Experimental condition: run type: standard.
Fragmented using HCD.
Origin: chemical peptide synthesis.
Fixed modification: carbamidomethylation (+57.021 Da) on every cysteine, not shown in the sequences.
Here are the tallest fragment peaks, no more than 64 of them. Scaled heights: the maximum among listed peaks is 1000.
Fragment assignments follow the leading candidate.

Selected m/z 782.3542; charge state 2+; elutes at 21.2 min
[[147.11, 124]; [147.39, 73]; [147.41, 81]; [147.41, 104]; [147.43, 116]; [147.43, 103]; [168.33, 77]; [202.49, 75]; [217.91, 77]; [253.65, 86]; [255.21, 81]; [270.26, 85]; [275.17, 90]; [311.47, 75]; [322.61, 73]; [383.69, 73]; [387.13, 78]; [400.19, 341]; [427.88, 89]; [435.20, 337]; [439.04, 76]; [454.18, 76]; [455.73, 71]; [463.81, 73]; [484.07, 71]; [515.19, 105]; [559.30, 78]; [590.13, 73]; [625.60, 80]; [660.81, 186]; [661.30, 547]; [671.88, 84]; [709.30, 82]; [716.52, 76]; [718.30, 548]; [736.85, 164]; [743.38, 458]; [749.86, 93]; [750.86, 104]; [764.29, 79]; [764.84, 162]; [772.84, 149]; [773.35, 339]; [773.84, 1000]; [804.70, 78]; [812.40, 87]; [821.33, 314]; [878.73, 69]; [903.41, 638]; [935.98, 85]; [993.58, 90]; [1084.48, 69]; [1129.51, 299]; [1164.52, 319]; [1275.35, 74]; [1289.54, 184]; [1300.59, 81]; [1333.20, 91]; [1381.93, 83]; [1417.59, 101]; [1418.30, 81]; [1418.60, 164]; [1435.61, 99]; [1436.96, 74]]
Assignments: y1 +K 147.11, y2 +Q 275.17, y3 +C 435.20, y5 +PE 661.30, y6 +C 821.33, y9 +PFV 1164.52, y10^2 +R 660.81, b3 +NER 400.19, b6 +PFV 743.38, b7 +C 903.41, b9 +PE 1129.51, b10 +C 1289.54, b11 +Q 1417.59, b11^2 709.30, parent-H2O^2 773.35, parent-NH3^2 773.84, internal CPE 387.13, internal PECQ 515.19, b11 iso1 1418.60
Peptide: NERPFVCPECQK
Assignment confidence: confident
Chemical formula: C65H102N20O21S2
Monoisotopic mass: 1562.6970 Da
Mass error: -2.0 ppm
Share of listed intensity explained: 57%
Order taken from the database: N1-E2, P4-V6, P8-E9